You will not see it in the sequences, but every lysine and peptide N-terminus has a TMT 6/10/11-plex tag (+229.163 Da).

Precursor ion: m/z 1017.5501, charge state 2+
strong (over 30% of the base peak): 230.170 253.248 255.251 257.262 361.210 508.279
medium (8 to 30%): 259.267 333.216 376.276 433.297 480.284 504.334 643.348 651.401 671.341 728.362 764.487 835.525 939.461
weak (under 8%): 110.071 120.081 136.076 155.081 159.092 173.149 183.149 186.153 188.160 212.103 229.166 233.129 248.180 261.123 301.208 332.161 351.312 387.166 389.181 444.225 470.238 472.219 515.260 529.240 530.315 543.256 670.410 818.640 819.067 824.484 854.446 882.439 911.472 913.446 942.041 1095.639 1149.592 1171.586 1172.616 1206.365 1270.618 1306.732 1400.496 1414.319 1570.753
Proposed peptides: {"MFYGPGGPYALFAGK": "very strong"}
Theoretical neutral mass: 2033.0850 Da
Precursor mass error: +0.3 ppm
Backbone bonds with an ion: 12 of 14
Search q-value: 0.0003
From protein: Membrane steroid-binding protein 1 (KIW84_065398, A0A9D4WCW2)
Position in protein: 107-121
Assigned peaks:
230.170: tag ion
361.210: b1
508.279: b2
651.401: y4
939.461: b7
480.284: a2
671.341: b3
333.216: a1
728.362: b4
433.297: y2
643.348: a3
504.334: y3
376.276: y1
764.487: y5
835.525: y6
332.161: int(PYA)
882.439: b6
212.103: int(GPG)
120.081: Imm-F
543.256: int(PGGPYA)
1306.732: y11
1095.639: y8
1270.618: b10
472.219: int(PGGPY)
136.076: Imm-Y
854.446: a6
389.181: int(GPYA)

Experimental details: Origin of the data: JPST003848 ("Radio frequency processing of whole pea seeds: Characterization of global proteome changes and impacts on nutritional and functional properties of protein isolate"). This one is from Lathyrus oleraceus subsp. oleraceus. Recorded for this sample: material: seed protein isolate. The digestion used trypsin. Instrument = Q Exactive.